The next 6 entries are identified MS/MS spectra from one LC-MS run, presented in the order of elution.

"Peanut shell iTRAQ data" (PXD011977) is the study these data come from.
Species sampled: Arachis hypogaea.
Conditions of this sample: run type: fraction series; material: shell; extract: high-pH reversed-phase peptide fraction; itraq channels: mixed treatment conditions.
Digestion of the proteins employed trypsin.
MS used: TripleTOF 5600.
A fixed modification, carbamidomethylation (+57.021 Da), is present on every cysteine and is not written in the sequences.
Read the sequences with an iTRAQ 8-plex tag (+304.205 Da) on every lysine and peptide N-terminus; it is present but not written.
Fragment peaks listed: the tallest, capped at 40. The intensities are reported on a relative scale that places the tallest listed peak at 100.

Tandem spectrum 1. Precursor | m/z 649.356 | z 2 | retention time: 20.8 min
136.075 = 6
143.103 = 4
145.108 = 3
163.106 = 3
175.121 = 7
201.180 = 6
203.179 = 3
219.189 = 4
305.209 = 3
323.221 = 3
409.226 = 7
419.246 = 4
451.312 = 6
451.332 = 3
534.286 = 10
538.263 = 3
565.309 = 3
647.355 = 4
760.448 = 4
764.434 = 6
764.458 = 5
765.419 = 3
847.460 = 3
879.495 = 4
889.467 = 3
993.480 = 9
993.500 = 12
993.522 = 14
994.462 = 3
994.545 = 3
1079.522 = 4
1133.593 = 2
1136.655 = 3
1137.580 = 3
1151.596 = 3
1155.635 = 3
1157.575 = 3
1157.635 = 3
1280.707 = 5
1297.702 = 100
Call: NDILEAYR
Assignment confidence: highly likely
Neutral mass: 1296.697 Da
Identified fragments: 534.286 (b2) | 175.121 (y1) | 409.226 (y3) | 764.434 (y6) | 136.075 (immonium Y) | 760.448 (b4) | 647.355 (b3) | 538.263 (y4)

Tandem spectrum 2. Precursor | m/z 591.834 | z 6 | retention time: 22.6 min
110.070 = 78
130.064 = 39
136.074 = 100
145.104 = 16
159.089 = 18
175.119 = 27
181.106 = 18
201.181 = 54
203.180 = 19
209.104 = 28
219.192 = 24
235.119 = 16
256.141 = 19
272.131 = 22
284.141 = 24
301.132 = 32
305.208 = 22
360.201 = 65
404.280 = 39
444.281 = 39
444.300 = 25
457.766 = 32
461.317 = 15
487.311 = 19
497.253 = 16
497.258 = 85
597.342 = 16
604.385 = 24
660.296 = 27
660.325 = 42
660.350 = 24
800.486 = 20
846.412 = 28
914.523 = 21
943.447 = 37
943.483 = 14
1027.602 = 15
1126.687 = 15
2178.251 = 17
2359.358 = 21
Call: RIPENIVKPHDRDPTLIPWYHANR
Assignment confidence: highly likely
Neutral mass: 3544.960 Da
Identified fragments: 136.074 (immonium Y) | 497.258 (y4) | 110.070 (immonium H) | 360.201 (y3) | 660.325 (y5) | 943.447 (y7) | 457.766 (b5²⁺) | 209.104 (internal-HA) | 846.412 (y6) | 175.119 (y1) | 284.141 (internal-PW) | 272.131 (y2-NH3) | 914.523 (b5) | 2359.358 (b15-H2O) | 800.486 (b4) | 159.089 (immonium W) | 235.119 (internal-PH) | 461.317 (b1) | 1126.687 (b7) | 1027.602 (b6)

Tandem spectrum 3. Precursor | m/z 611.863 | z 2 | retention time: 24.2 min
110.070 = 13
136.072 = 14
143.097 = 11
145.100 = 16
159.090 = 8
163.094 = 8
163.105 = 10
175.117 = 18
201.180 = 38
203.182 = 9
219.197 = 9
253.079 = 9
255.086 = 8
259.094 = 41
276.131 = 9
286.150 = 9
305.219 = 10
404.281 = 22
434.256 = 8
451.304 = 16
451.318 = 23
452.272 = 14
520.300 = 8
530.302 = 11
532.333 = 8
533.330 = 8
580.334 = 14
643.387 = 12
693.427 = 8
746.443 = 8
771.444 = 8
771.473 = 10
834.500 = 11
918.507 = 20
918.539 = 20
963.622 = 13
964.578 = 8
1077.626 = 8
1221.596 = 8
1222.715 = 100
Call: FQLINQR
Assignment confidence: highly likely
Neutral mass: 1221.711 Da
Identified fragments: 1222.715 (prec) | 175.117 (y1) | 580.334 (b2) | 643.387 (y5) | 530.302 (y4) | 286.150 (y2-NH3) | 771.444 (y6) | 693.427 (b3)

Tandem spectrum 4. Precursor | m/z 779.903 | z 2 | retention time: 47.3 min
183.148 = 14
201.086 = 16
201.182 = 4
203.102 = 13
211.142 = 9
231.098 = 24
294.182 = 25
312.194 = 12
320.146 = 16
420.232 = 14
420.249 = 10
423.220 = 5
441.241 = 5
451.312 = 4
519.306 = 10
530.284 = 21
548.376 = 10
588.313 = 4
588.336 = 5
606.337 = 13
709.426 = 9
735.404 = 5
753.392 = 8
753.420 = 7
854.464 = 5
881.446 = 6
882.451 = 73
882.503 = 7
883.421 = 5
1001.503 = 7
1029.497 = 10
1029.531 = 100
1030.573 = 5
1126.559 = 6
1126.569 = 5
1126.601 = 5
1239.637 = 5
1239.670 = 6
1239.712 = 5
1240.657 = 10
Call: DVSFEFPITEA
Assignment confidence: almost certain
Protein: 40S ribosomal protein S7 (Ahy_A03g015705, A0A445E194); Position in protein: 235-245; Protein's organism: Arachis hypogaea; Neutral mass: 1557.791 Da
Identified fragments: 1029.531 (b6) | 882.451 (b5) | 294.182 (internal-PIT-H2O) | 231.098 (internal-TE) | 530.284 (y5) | 201.086 (y2-H2O) | 320.146 (y3) | 420.232 (b1) | 183.148 (internal-PI-CO) | 606.337 (b3) | 203.102 (internal-TE-CO) | 312.194 (internal-PIT) | 519.306 (b2) | 211.142 (internal-PI) | 753.420 (b4) | 1239.670 (b8) | 735.404 (b4-H2O) | 588.336 (b3-H2O) | 1126.569 (b7)

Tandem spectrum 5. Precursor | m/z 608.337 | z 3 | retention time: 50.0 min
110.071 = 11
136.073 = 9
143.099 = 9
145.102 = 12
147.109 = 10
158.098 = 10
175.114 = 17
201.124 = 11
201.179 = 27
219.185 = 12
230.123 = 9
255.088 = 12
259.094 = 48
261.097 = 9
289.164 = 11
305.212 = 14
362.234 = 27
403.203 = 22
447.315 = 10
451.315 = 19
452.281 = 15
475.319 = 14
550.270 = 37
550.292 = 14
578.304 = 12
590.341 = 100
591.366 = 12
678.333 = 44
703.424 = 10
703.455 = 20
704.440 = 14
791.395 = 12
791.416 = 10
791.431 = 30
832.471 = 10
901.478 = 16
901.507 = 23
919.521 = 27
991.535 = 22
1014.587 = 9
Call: GLDLESLIQFNNR
Assignment confidence: almost certain
Neutral mass: 1821.989 Da
Identified fragments: 590.341 (b3) | 678.333 (y5) | 550.270 (y4) | 919.521 (b6) | 362.234 (b1) | 901.507 (b6-H2O) | 991.535 (y8) | 403.203 (y3) | 475.319 (b2) | 305.212 (tag ion) | 201.124 (internal-SL) | 289.164 (y2) | 447.315 (a2) | 791.416 (y6) | 703.424 (b4) | 832.471 (b5) | 1014.587 (b7-H2O)

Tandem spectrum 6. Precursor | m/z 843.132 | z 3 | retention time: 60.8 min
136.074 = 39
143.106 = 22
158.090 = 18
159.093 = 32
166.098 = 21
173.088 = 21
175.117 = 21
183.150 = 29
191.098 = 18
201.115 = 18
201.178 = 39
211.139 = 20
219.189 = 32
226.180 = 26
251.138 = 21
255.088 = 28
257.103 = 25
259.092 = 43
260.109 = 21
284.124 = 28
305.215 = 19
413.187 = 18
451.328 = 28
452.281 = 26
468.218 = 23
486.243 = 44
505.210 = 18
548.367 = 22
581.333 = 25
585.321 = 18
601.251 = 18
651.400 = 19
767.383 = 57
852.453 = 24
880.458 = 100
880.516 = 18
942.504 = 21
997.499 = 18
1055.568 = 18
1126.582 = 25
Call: FEEGLPPILTALEVLDHSSR
Assignment confidence: highly likely
Neutral mass: 2526.374 Da
Identified fragments: 880.458 (b5) | 767.383 (b4) | 486.243 (y4) | 452.281 (b1) | 581.333 (b2) | 1126.582 (y10) | 175.117 (y1) | 305.215 (tag ion) | 1055.568 (y9) | 158.090 (y1-NH3)